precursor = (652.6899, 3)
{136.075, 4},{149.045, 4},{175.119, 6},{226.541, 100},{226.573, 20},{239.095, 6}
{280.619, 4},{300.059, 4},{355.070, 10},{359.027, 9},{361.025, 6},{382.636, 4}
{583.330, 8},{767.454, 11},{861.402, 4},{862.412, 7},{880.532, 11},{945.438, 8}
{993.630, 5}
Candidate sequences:
  QFVSSEDAVLLALSALHR | good, 90%
Formula: C87H142N24O27
Error: +0.1 ppm
Matched intensity: 21%
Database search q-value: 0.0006
Protein: F-box domain-containing protein (FOMPIDRAFT_1135667, S8DRB3)
Residues: 124-141
Precursor neutral mass: 1955.048 Da
Fragment ions: 880.532 y8, 767.454 y7, 583.330 y5, 945.438 b9-H2O, 175.119 y1, 993.630 y9

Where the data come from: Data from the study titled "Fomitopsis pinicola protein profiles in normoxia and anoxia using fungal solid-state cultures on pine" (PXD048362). Organism: Fomitopsis pinicola. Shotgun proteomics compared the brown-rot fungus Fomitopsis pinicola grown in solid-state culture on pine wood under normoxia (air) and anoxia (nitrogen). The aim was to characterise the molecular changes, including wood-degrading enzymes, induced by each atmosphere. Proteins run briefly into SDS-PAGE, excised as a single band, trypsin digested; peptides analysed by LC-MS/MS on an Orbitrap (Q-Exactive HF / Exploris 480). Proteins were cut into peptides with trypsin. The instrument used was Orbitrap Exploris 480.